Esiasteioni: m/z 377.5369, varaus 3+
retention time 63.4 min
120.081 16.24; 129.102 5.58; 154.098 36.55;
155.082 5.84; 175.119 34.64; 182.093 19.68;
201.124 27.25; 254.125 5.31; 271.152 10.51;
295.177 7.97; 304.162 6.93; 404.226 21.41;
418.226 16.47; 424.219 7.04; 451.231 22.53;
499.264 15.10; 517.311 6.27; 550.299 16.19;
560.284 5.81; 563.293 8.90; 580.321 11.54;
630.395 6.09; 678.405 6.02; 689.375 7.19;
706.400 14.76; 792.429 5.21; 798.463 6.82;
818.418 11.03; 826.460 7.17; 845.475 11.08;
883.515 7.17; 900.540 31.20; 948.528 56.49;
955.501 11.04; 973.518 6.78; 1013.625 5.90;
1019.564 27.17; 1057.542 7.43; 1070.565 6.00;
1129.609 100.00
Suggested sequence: (-17.03)-QALERVFER
Probability correct: 99%
Formula: C50H79N15O15
Intensity explained: 38%
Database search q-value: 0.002
Observed mass: 1129.589 Da
Peak labels:
120.081 16.24 <imm(F)>; 129.102 5.58 <unassigned>; 154.098 36.55 <unassigned>;
155.082 5.84 <a2>; 175.119 34.64 <y1>; 182.093 19.68 <unassigned>;
201.124 27.25 <unassigned>; 254.125 5.31 <unassigned>; 271.152 10.51 <unassigned>;
295.177 7.97 <unassigned>; 304.162 6.93 <y2>; 404.226 21.41 <unassigned>;
418.226 16.47 <y6^2+>; 424.219 7.04 <unassigned>; 451.231 22.53 <y3>;
499.264 15.10 <unassigned>; 517.311 6.27 <unassigned>; 550.299 16.19 <y4>;
560.284 5.81 <unassigned>; 563.293 8.90 <b5-H2O>; 580.321 11.54 <unassigned>;
630.395 6.09 <unassigned>; 678.405 6.02 <unassigned>; 689.375 7.19 <y5-NH3>;
706.400 14.76 <y5>; 792.429 5.21 <unassigned>; 798.463 6.82 <unassigned>;
818.418 11.03 <y6-NH3>; 826.460 7.17 <unassigned>; 845.475 11.08 <unassigned>;
883.515 7.17 <unassigned>; 900.540 31.20 <unassigned>; 948.528 56.49 <y7>;
955.501 11.04 <unassigned>; 973.518 6.78 <unassigned>; 1013.625 5.90 <unassigned>;
1019.564 27.17 <y8>; 1057.542 7.43 <unassigned>; 1070.565 6.00 <unassigned>;
1129.609 100.00 <unassigned>
Probably mixed in: DLNRLITQR (3+), giving y3 at 404.226 | b4 at 499.264 | y4 at 517.311 | y5 at 630.395 | y7 at 900.540 | y8 at 1013.625

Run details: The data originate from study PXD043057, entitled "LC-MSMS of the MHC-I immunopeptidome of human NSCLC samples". Species: Homo sapiens. Recorded for this sample: material: lung tumor tissue; clinical group: non-small cell lung carcinoma; extract: MHC class I immunoprecipitation (W6/32), eluted peptides. Which protease was used? None; the peptides were measured undigested. The peptides were measured on orbitrap.